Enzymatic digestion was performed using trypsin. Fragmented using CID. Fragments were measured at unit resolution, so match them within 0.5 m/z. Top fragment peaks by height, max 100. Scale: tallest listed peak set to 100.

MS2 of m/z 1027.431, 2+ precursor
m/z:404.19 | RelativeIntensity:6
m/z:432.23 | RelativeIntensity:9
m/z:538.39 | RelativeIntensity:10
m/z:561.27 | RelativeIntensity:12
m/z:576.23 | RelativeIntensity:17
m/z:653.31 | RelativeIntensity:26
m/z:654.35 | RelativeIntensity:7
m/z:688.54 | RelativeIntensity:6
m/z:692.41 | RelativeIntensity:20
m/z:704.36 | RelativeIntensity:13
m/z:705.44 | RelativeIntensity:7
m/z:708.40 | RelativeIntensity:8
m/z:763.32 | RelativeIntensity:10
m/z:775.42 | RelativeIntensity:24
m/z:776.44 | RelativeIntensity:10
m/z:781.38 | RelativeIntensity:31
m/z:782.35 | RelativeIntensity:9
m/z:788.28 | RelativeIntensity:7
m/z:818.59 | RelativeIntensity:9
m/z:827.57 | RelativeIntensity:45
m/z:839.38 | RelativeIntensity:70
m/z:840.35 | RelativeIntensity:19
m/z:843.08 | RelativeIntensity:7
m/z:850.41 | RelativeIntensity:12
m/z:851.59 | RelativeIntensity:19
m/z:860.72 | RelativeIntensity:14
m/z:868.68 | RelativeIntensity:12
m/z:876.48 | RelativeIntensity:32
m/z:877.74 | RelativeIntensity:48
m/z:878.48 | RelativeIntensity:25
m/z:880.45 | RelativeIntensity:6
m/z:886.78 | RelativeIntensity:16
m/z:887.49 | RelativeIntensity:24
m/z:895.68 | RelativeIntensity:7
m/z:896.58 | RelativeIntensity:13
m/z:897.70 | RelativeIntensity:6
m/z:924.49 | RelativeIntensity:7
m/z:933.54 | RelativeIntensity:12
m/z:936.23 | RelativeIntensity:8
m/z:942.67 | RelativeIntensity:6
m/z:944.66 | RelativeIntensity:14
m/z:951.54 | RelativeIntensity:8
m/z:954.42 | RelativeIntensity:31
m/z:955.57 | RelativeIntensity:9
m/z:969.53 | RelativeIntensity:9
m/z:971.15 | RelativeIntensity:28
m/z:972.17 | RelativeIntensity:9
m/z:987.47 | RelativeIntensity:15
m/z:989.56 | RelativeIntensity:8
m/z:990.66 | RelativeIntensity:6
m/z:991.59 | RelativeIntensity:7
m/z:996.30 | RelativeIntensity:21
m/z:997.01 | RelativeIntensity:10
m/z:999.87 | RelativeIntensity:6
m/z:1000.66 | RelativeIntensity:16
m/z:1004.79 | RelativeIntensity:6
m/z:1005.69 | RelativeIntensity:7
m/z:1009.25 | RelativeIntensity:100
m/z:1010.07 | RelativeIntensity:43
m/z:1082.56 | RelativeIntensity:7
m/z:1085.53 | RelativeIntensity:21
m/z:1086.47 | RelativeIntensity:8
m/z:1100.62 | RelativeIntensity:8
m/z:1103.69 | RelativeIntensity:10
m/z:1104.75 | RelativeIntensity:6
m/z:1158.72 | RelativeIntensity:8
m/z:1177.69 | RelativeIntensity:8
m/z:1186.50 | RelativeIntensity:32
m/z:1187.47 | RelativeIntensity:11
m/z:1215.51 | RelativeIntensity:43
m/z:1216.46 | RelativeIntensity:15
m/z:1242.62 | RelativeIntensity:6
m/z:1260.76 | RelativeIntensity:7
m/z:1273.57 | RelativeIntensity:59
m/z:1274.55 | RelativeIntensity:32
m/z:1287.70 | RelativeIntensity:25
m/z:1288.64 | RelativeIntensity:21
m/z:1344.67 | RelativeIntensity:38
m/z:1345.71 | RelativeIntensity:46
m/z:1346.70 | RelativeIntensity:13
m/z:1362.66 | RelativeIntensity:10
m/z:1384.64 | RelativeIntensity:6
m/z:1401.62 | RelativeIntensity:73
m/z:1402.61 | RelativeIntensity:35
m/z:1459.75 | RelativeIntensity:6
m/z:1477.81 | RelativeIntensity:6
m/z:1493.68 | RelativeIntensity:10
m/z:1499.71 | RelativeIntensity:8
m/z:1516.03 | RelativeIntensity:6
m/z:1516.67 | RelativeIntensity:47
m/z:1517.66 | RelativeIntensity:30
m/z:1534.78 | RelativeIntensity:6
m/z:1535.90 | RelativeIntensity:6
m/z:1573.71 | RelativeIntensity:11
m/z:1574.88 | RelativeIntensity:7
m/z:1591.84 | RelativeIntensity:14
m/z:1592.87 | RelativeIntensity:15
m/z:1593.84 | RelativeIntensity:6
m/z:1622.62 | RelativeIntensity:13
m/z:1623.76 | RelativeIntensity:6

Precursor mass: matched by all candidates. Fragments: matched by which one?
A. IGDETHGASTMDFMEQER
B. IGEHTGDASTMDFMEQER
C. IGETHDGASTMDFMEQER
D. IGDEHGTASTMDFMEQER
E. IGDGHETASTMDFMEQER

Option: C; peptide: IGETHDGASTMDFMEQER.

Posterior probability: 99%
Marked peaks:
1401.62  y12
839.38  y6
1273.57  y10
877.74  y15^2
1516.67  y13
827.57  y14^2
1215.51  b12
1344.67  y11
1402.61  y12+i
1186.50  y9
1274.55  y10+i
781.38  b8
954.42  y7
1517.66  y13+i
971.15  y17^2
653.31  b6
1085.53  y8
692.41  y5 or b7-18
840.35  y6+i
1216.46  b12+i
1622.62  b15
850.41  b9-18
561.27  y4
1187.47  y9+i
1493.68  b14
1362.66  b13
538.39  b5
763.32  b8-18
969.53  b10
955.57  y7+i
432.23  y3
782.35  b8+i
1086.47  y8+i
951.54  b10-18
1100.62  b11
654.35  b6+i
1082.56  b11-18
1623.76  b15+i
1384.64  y12-17